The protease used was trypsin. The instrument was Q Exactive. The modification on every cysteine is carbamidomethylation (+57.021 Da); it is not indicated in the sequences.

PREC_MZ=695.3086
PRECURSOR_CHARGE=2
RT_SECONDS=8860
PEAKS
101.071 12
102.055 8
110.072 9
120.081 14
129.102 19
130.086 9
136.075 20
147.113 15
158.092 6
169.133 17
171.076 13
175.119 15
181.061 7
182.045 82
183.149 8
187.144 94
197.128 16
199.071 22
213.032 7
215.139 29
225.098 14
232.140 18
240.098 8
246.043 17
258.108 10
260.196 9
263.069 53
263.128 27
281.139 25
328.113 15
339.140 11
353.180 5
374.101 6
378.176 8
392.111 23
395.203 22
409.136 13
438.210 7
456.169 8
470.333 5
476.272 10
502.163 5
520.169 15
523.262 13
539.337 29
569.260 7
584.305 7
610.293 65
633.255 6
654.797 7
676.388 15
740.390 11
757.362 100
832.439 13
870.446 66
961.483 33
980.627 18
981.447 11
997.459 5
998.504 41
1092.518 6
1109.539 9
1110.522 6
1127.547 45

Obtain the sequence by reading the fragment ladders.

Taking the precursor at m/z 695.3086 with its charge of 2+, we get a neutral mass of 1388.603 Da.

y series, C-terminal end first, starting from the mass of water plus a proton (19.018):
y1 175.119: +156.101 = R
y2 232.140: +57.021 = G
y3 395.203: +163.063 = Y
y4 523.262: +128.059 = Q
y5 610.293: +87.031 = S
y6 757.362: +147.069 = F
y7 870.446: +113.084 = L/I
y8 998.504: +128.058 = Q
y9 1127.547: +129.043 = E
Taking the last y ion from MH+ leaves 262.06 = a gap that may be D + M(+15.99), or M + M (this step gives no order)

b ladder, starting at 1.007 for a proton, read from the N-terminus:
b2 263.069: +262.062 = a gap that may be D + M(+15.99), or M + M (this step gives no order)
b3 392.111: +129.042 = E
b4 520.169: +128.058 = Q
b5 633.255: +113.086 = L/I

Partial sequence: {262.062}EQLFSQYGR. I and L are not distinguished.

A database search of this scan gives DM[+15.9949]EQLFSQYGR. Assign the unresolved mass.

The gap of 262.062 is DM[+15.9949], calculated 262.062.
Peptide mass: 1388.603 Da (calculated).

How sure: 99%
Peak identities: 175.12 y1, 232.14 y2, 395.20 y3, 523.26 y4, 610.29 y5, 757.36 y6, 870.45 y7, 998.50 y8, 1127.55 y9, 263.07 b2, 392.11 b3, 520.17 b4, 633.26 b5, 158.09 y1-NH3, 378.18 y3-NH3, 1109.54 y9-H2O, 1110.52 y9-NH3, 199.07 b2-CH4SO, 328.11 b3-CH4SO, 374.10 b3-H2O, 456.17 b4-CH4SO, 502.16 b4-H2O, 569.26 b5-CH4SO, 240.10 internal-EQ-H2O, 258.11 internal-EQ, 101.07 immonium Q, 102.06 immonium E, 120.08 immonium F, 136.08 immonium Y